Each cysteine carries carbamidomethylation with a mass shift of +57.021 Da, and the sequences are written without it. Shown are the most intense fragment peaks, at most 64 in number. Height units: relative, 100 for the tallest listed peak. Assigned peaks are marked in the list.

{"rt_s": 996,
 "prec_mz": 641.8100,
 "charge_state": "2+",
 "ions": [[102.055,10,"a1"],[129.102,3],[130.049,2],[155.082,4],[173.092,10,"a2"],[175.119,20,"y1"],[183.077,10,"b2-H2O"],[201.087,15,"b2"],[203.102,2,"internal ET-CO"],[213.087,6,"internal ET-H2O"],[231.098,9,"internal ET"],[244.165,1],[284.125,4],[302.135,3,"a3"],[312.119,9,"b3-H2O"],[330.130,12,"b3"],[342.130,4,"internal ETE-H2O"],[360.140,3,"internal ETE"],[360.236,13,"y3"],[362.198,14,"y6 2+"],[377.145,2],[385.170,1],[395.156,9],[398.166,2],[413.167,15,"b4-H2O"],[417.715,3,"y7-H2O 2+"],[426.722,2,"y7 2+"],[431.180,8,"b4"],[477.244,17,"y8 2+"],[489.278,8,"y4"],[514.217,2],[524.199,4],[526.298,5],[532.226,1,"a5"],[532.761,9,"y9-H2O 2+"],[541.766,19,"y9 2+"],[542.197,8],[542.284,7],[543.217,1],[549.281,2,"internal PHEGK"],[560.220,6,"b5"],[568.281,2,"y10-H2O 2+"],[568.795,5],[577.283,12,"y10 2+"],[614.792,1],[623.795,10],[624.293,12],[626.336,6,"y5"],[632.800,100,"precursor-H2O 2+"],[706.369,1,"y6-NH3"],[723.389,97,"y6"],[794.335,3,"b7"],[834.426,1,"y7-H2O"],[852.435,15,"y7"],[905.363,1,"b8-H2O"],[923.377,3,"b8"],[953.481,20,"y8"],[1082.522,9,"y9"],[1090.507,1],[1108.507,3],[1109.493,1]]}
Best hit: EAETEPHEGKR
Confidence: 99%
Other contenders: none
Chemical formula: C52H83N17O21 | Calculated monoisotopic mass: 1281.5949 Da | Explained intensity: 85% | Source protein: Protein BUD31 homolog (BUD31, P41223) | Position in protein: 31-41 | Organism: Homo sapiens | Residues the ladder does not order: G9-K10

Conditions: The sample was taken from Homo sapiens. The sample: material: glioblastoma cell line cells. Precursors were fragmented using HCD.